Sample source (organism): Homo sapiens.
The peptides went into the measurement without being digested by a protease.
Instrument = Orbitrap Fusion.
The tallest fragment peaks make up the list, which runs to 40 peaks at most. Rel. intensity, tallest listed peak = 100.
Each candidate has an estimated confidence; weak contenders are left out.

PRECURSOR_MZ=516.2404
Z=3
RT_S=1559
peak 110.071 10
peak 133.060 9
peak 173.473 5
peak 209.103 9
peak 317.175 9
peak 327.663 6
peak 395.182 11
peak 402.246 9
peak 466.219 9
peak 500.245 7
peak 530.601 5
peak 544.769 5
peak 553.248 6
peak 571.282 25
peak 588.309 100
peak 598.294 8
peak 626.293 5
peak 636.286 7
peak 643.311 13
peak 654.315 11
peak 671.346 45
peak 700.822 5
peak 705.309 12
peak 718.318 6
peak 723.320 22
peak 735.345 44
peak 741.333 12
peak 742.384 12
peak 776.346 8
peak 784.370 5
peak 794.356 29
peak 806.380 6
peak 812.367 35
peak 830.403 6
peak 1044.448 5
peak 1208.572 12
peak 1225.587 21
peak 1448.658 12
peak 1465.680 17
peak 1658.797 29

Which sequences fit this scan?
* WAHASTSAM(+15.99)ADRIN: confident

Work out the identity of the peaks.
Imm-H (110.07), y1 (133.06), internal-AH (209.10), b3 (395.18), y3 (402.25), b4 (466.22), y4-NH3 (500.25), b5 (553.25), y5-NH3 (571.28), y5 (588.31), b6-H2O (636.29), y6-CH4SO (671.35), y6-NH3 (718.32), b7-H2O (723.32), y6 (735.35), b7 (741.33), y7-CH4SO (742.38), a8 (784.37), b8-H2O (794.36), y7 (806.38), b8 (812.37), y12-CH4SO (1225.59)

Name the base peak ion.
Ion y5 is the peak at m/z 588.309: the last 5 residues (ADRIN), charge 1+.